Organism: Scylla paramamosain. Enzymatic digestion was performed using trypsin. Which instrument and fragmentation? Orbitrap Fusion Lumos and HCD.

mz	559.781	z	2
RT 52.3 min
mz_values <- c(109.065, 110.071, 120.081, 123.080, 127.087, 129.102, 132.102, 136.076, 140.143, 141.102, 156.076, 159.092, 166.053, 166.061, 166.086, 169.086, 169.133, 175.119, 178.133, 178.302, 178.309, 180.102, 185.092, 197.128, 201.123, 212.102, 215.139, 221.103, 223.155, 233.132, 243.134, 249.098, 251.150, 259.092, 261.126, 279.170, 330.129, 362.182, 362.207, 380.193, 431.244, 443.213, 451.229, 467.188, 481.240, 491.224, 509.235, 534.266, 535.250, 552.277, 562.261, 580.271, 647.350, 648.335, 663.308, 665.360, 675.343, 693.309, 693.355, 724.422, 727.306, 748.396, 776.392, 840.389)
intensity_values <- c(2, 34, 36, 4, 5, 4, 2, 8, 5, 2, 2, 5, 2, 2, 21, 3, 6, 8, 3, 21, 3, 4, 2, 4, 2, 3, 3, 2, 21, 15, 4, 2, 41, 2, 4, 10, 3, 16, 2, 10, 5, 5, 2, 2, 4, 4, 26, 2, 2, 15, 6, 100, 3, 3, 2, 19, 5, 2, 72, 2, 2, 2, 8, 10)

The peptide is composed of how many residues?
The peptide is 9 residues long.

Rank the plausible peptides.
HLEEAIM[Oxidation]LF, secure, 99%

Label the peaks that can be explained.
166.086 (y1); 279.170 (y2); 251.150 (b2); 380.193 (b3); 509.235 (b4); 580.271 (b5); 693.355 (b6); 840.389 (b7); 362.207 (y3-64); 362.182 (b3-18); 491.224 (b4-18); 562.261 (b5-18); 675.343 (b6-18); 776.392 (b7-64); 223.155 (a2); 481.240 (a4); 552.277 (a5); 665.360 (a6); 215.139 (internal LE-28); 233.132 (internal IM[Oxidation]-28); 243.134 (internal LE); 259.092 (internal EE); 261.126 (internal IM[Oxidation]); 330.129 (internal EEA); 443.213 (internal LEEA); 110.071 (Imm-H); 120.081 (Imm-F)

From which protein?
Cryptocyanin (O3P69_003805, A0AAW0UDB6), residues 103 to 111; it is shared, with other genes numbering 7.